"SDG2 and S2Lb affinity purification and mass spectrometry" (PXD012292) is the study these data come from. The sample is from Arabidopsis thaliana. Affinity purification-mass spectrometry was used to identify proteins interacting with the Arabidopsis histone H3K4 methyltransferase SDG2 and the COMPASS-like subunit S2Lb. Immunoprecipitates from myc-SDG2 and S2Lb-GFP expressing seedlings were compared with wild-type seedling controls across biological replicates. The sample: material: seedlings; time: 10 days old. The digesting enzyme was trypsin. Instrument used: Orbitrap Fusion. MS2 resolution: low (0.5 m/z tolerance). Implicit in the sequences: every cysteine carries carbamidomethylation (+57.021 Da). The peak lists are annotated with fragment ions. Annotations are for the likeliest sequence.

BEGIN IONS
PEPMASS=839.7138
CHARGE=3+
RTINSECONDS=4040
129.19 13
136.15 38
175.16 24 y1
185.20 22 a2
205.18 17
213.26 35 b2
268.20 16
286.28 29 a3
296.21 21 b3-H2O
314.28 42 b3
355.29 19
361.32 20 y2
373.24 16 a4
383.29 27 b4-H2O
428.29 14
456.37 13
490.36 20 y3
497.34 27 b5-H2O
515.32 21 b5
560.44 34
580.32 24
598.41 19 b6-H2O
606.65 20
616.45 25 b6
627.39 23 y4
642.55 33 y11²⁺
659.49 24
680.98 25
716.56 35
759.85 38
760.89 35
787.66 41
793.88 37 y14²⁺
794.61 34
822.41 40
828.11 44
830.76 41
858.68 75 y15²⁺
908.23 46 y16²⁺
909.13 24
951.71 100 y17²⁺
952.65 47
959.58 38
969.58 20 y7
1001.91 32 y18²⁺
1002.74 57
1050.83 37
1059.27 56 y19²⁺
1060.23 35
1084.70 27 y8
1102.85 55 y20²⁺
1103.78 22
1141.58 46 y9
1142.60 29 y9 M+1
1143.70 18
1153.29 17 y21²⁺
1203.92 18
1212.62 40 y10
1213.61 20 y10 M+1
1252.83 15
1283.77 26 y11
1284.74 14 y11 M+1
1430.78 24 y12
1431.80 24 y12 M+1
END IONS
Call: [Delta:H(2)C(2)]-EGTSNTSVEGVFAAGDVQDHEWR
Certainty: probable, 85%
Competing matches: something unlisted - outside chance, 15%
Precursor mass error: -0.3 ppm | Cleavages seen: 18 of 22 | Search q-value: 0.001 | Neutral mass: 2516.120 Da